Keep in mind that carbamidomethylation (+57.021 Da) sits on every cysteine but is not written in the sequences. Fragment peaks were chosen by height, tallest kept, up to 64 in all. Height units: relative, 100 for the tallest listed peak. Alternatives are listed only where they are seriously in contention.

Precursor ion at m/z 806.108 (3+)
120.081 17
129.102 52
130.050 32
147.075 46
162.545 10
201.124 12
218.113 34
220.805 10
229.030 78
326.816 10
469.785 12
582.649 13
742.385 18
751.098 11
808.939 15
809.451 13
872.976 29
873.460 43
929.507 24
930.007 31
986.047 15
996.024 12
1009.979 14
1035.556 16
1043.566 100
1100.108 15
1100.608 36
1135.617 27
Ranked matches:
  KAPRMVLAAAGGVEHQQLLDLAQ | 0.90
Molecular formula: C105H178N32O31S
Monoisotopic mass: 2415.3056 Da
Cleavages seen: 8 of 22
Observed mass: 2415.302 Da
Stretches of unproven order: K1-A9, A10-Q16
Ions assigned:
120.081 17 none
129.102 52 none
130.050 32 y1-NH3
147.075 46 y1
162.545 10 none
201.124 12 none
218.113 34 y2
220.805 10 none
229.030 78 none
326.816 10 none
469.785 12 b9(2+)
582.649 13 none
742.385 18 none
751.098 11 none
808.939 15 b16(2+)
809.451 13 none
872.976 29 b17(2+)
873.460 43 none
929.507 24 b18(2+)
930.007 31 b18(2+) 13C
986.047 15 b19(2+)
996.024 12 none
1009.979 14 none
1035.556 16 none
1043.566 100 b20(2+)
1100.108 15 b21(2+)
1100.608 36 b21(2+) 13C
1135.617 27 b22(2+)

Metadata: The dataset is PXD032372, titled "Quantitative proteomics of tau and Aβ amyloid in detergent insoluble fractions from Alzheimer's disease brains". The sample was prepared from Homo sapiens. The enzyme used for digestion was Lys-N. Measured on Orbitrap Eclipse (HCD).